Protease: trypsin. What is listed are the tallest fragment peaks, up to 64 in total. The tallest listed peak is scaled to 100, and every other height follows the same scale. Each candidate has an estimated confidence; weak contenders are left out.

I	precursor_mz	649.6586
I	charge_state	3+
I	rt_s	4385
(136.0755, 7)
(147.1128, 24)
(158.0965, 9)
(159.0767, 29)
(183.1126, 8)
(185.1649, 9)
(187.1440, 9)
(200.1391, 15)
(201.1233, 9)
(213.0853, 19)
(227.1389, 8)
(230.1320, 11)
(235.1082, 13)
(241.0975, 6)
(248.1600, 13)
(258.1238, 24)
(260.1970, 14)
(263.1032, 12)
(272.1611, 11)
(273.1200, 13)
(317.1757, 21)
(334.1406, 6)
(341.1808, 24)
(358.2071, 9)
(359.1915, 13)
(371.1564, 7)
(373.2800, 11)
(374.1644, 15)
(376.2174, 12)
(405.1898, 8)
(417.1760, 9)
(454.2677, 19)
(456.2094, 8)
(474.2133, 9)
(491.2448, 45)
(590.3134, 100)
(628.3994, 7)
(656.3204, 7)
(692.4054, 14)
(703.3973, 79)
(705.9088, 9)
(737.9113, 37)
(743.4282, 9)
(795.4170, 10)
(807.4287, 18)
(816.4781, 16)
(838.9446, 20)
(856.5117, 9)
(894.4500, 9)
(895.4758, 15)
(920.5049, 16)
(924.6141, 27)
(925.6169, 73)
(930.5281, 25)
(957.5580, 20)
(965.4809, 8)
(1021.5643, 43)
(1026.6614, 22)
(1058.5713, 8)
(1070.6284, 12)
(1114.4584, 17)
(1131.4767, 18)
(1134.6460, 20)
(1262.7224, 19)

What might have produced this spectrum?
WAFGPDTNGANLLVDQTK
Match probability: 99%

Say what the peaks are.
147.1128 [y1], 248.1600 [y2], 376.2174 [y3], 491.2448 [y4], 590.3134 [y5], 703.3973 [y6], 816.4781 [y7], 930.5281 [y8], 1058.5713 [y10], 258.1238 [b2], 405.1898 [b3], 1131.4767 [b11], 358.2071 [y3-H2O], 359.1915 [y3-NH3], 474.2133 [y4-NH3], 1114.4584 [b11-NH3], 230.1320 [a2], 273.1200 [TNG internal], 371.1564 [GPDT internal], 417.1760 [FGPD internal]

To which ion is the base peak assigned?
It is y5 at m/z 590.3134: the last 5 residues (VDQTK), charge 1+.

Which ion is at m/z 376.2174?
The peak at m/z 376.2174 is assigned to y3, which represents the last 3 residues (QTK), charge 1+.

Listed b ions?
b2, b3 and b11.